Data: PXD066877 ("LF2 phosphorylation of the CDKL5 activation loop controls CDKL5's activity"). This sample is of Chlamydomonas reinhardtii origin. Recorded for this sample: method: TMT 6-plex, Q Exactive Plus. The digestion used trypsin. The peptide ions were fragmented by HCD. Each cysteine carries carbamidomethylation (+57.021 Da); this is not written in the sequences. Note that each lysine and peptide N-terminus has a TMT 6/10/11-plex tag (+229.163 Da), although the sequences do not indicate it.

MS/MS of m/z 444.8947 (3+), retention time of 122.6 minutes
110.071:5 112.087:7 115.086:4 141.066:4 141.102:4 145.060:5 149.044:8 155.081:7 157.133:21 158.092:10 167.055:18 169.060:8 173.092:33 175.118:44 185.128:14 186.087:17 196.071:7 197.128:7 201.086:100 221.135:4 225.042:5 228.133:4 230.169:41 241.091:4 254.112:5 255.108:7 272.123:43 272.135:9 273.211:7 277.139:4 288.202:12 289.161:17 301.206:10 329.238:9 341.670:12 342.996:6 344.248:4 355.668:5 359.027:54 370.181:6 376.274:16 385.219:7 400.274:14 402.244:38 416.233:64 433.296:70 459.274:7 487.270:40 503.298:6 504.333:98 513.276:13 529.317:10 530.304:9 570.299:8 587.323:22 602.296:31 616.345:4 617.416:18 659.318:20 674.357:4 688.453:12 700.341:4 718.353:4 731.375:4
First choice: ADADGSGQLNR
How sure: very high
Monoisotopic mass: 1331.6632 Da; Precursor error: -0.7 ppm; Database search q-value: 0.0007; Measured neutral mass: 1331.662 Da
Peak annotations:
ion	m/z
immonium R-NH3	112.087
y(1)-NH3	158.092
y(1)	175.118
intact tag	230.169
y(2)-NH3	272.135
a(1)	273.211
y(2)	289.161
b(1)	301.206
y(3)-NH3	385.219
y(3)	402.244
b(2)	416.233
a(3)	459.274
b(3)	487.270
y(4)-NH3	513.276
y(4)	530.304
y(5)-NH3	570.299
y(5)	587.323
b(4)	602.296
b(5)	659.318
y(6)	674.357
y(7)	731.375